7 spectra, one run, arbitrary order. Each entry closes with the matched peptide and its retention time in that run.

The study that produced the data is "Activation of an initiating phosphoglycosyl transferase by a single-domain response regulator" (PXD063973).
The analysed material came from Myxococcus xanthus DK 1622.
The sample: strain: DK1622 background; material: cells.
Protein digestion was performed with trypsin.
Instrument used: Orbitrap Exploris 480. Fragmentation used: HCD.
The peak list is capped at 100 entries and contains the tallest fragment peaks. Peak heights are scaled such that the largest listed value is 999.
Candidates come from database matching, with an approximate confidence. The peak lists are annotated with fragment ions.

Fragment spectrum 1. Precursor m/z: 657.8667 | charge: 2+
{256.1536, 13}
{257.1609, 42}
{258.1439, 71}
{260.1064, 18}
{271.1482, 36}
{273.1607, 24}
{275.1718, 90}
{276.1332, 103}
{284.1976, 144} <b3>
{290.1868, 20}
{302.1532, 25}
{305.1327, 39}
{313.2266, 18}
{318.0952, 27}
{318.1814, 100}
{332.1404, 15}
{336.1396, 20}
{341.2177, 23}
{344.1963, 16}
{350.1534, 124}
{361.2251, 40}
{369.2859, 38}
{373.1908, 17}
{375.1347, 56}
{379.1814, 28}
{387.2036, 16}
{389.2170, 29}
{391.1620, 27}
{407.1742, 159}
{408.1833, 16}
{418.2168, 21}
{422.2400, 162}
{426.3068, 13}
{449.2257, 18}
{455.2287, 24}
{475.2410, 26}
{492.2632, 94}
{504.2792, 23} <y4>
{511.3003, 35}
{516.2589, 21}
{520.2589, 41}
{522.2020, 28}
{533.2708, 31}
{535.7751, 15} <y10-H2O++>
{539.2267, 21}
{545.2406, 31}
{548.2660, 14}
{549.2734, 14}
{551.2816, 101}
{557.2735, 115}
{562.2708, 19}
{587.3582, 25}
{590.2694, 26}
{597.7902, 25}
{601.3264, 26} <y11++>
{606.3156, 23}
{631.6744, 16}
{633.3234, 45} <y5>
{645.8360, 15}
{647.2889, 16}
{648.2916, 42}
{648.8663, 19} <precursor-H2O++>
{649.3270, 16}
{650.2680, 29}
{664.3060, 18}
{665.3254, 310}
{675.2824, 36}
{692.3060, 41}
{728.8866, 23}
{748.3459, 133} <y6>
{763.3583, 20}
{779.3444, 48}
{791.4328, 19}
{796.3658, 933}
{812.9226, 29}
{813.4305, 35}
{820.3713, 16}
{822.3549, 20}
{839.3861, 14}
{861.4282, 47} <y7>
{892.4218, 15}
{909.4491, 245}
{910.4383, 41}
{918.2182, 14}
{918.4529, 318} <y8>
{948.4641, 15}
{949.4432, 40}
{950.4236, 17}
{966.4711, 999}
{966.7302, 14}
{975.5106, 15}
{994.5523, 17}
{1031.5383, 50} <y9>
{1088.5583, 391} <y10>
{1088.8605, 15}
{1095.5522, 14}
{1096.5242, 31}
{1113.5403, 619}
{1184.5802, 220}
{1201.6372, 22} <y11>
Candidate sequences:
1) LLGLGLDEDITR (99%)
Probable second peptide in the scan: MAFGIMNEFQK/2 at m/z 658.31, with y2 275.1718, b3 350.1534, b4 407.1742, y3 422.2400, b5 520.2589, y4 551.2816, y5 665.3254, y6 796.3658, y7 909.4491, y8 966.4711, y9 1113.5403, y10 1184.5802
RT: 30.4 min

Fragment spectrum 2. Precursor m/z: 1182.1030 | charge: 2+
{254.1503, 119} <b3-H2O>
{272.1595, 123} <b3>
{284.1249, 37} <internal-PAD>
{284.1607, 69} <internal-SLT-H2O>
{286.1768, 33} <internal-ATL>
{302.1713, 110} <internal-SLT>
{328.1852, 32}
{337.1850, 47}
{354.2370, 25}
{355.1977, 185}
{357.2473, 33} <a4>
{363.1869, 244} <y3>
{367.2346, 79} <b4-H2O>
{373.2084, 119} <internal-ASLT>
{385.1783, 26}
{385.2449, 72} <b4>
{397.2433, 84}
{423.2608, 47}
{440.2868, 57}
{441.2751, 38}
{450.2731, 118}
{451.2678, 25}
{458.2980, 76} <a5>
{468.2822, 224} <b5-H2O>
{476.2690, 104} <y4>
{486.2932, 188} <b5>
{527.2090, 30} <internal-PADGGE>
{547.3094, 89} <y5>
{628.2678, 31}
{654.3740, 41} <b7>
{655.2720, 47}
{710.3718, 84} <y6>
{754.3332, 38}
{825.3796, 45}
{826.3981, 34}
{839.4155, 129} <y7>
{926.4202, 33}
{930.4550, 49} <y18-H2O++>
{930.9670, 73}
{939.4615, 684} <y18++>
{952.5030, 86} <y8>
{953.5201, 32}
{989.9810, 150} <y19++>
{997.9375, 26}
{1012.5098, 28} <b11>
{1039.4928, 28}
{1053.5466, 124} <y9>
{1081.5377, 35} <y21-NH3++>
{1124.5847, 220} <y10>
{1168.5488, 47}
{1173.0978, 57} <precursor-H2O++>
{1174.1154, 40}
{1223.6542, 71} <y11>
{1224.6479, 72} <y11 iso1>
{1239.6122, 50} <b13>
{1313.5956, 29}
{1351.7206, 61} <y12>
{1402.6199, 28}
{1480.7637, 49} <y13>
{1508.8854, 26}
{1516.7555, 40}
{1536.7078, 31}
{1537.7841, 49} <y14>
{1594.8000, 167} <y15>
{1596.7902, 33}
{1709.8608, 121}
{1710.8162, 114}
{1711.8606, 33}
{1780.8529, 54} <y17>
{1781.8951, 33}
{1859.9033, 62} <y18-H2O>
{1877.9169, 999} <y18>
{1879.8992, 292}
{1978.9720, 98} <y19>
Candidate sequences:
1) LASLTPADGGEQVATLEYAISEK (99%)
RT: 32.8 min

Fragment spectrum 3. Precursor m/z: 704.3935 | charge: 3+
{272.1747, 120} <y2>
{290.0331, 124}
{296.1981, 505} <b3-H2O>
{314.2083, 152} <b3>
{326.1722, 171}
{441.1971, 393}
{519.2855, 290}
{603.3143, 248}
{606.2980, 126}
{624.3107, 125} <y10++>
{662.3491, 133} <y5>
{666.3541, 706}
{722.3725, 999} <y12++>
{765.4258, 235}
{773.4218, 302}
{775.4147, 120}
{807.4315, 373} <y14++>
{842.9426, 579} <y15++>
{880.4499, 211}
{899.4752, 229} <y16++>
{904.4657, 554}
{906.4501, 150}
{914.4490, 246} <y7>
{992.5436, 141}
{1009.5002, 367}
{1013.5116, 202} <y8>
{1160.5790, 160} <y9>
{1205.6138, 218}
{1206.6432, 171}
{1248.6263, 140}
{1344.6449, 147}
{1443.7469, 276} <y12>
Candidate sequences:
1) LSLIAGLPVSFVHDLYNPR (99%)
RT: 39.6 min

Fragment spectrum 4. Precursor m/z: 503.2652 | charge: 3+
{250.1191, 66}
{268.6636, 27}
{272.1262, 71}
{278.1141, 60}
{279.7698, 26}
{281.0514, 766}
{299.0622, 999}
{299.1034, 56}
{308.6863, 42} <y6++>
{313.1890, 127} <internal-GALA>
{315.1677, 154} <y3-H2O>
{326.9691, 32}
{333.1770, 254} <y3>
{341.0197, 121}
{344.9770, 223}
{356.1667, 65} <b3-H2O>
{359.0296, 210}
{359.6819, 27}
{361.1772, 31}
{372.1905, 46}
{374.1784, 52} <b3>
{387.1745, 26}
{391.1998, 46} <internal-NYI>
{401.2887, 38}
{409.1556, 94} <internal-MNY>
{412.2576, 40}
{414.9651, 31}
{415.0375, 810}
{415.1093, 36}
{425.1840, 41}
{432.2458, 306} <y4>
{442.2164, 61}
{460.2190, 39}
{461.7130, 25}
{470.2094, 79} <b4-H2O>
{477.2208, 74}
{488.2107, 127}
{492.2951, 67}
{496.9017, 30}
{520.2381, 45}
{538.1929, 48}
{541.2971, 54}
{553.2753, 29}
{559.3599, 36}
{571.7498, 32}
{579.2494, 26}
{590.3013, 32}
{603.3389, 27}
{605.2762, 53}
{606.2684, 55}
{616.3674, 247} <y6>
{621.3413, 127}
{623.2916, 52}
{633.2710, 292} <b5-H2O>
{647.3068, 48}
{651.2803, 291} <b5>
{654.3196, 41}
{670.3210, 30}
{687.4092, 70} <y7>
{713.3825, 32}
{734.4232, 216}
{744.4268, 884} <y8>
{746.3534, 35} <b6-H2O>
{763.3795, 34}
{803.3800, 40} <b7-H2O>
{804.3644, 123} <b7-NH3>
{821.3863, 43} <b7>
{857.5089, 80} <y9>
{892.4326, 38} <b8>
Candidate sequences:
1) EIMNYIGALAVEGK (99%)
RT: 31.8 min

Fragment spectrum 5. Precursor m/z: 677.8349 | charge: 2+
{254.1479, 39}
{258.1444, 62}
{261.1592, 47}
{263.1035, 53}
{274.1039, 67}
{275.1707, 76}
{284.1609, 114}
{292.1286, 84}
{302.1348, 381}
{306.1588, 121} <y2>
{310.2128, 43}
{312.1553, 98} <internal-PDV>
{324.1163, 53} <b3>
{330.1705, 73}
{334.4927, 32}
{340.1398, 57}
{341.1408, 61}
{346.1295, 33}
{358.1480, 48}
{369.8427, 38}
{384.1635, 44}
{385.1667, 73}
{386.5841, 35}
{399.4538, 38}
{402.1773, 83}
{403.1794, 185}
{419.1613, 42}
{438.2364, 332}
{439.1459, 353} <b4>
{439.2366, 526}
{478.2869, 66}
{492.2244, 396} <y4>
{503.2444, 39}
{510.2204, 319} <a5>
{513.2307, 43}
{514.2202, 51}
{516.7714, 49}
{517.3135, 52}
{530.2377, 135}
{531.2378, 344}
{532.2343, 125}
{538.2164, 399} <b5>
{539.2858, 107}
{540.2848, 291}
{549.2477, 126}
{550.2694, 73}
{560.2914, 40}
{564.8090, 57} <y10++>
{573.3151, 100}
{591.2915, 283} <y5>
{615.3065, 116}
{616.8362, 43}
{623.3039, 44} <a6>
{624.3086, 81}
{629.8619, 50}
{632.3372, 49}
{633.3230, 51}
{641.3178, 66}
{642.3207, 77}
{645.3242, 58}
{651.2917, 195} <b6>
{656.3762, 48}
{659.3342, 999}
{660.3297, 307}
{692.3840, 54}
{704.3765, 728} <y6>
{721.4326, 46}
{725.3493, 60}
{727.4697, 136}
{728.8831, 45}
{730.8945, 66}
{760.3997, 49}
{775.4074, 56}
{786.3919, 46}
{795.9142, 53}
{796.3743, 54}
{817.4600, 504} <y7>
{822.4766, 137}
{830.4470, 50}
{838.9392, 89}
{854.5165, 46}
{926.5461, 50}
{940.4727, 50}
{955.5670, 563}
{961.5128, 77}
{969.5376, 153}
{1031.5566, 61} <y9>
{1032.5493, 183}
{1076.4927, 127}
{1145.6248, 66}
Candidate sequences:
1) (pyro)-QDPDVILVGEMR (99%)
RT: 33.9 min

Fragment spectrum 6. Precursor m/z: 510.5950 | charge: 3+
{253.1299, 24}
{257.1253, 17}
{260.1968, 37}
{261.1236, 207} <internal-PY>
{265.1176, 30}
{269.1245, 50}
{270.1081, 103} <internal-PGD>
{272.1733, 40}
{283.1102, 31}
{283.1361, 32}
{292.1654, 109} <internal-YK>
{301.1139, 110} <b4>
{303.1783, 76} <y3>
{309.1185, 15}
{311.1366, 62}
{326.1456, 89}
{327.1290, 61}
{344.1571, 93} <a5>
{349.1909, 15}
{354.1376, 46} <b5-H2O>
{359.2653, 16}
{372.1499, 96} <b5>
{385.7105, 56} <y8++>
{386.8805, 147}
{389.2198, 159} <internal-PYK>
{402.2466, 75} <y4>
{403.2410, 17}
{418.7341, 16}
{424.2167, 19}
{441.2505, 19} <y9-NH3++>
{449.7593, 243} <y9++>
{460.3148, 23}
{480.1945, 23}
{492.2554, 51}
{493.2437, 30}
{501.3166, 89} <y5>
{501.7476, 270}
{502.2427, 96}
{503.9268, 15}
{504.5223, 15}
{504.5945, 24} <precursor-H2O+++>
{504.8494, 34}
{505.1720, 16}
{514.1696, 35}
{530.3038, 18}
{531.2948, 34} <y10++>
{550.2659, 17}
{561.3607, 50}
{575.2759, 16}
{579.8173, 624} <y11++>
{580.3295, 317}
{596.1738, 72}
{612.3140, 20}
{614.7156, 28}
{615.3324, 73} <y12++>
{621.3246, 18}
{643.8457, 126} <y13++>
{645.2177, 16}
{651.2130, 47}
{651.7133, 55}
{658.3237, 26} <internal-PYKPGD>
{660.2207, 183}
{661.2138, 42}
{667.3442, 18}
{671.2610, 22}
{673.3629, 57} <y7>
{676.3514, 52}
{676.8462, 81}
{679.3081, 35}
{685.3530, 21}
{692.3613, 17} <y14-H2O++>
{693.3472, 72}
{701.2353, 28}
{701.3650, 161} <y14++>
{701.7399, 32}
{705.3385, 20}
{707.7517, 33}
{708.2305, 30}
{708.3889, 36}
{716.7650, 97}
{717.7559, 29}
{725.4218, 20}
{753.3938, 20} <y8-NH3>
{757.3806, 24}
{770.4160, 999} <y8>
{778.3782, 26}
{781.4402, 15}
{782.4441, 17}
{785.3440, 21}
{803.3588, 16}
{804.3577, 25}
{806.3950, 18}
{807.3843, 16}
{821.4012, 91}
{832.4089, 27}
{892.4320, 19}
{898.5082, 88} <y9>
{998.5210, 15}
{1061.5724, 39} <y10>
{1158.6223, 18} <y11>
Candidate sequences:
1) GADGAPYKPGDVVAGR (99%)
Probable second peptide in the scan: GTQDKDTGYTTVLK/3 at m/z 509.59, with y2 260.1968, y3 359.2653, y4 460.3148, y5 561.3607, y7 781.4402, b8 803.3588
RT: 14.9 min

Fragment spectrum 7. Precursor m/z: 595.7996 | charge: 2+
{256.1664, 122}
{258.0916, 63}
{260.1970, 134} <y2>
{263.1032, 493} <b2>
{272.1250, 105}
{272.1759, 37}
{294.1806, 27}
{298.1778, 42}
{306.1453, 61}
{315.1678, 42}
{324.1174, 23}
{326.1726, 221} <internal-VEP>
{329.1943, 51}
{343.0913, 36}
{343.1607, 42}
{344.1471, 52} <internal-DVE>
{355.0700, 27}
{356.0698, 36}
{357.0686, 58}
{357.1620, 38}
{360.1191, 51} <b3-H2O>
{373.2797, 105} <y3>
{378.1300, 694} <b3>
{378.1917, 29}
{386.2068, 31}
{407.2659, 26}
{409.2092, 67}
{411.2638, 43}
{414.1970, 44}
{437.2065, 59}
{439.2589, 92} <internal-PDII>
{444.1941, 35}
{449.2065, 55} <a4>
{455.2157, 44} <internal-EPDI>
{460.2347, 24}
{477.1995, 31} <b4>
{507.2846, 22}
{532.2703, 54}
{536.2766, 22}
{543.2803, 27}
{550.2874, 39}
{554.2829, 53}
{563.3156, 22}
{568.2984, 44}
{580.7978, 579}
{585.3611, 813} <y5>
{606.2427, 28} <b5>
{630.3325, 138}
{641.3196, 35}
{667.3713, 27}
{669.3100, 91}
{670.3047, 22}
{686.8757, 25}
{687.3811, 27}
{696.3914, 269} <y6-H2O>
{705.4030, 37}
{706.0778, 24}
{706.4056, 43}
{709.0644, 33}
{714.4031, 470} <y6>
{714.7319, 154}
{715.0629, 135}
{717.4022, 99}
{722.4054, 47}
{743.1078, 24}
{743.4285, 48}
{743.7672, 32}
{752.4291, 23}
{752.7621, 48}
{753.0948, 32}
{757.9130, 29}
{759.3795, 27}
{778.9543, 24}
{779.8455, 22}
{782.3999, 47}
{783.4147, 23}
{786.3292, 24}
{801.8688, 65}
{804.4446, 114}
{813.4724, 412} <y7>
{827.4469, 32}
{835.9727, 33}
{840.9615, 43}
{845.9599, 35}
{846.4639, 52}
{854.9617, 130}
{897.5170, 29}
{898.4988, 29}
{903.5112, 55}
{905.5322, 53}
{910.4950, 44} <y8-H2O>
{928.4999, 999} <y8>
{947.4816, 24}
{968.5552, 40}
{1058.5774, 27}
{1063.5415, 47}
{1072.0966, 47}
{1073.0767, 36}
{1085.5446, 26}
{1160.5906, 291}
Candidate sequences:
1) DFDVEPDIIK (99%)
RT: 27.7 min